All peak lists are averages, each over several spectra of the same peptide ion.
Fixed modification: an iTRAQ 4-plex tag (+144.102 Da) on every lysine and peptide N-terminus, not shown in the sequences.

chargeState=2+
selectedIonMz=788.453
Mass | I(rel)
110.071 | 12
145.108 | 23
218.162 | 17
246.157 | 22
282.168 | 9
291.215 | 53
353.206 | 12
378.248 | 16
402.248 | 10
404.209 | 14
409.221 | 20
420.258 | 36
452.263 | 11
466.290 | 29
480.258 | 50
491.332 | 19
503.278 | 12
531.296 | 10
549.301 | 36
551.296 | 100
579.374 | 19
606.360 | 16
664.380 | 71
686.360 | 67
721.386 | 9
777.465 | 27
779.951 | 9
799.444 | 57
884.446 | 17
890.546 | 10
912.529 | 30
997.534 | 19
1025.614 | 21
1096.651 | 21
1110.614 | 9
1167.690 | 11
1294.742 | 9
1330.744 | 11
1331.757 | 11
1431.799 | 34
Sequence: HALIIYDDLSK
Est. probability: 0.99
Modified residues: only the fixed ones; Theoretical neutral mass: 1574.8912 Da
Explained peaks:
* 110.071 = immonium H
* 145.108 = intact tag
* 282.168 = b1
* 291.215 = y1
* 353.206 = b2
* 378.248 = y2
* 466.290 = b3
* 491.332 = y3
* 579.374 = b4
* 606.360 = y4
* 721.386 = y5
* 884.446 = y6
* 997.534 = y7
* 1110.614 = y8
* 1294.742 = y10

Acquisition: Taxonomy: Plasmodium falciparum. Fragmentation type: HCD.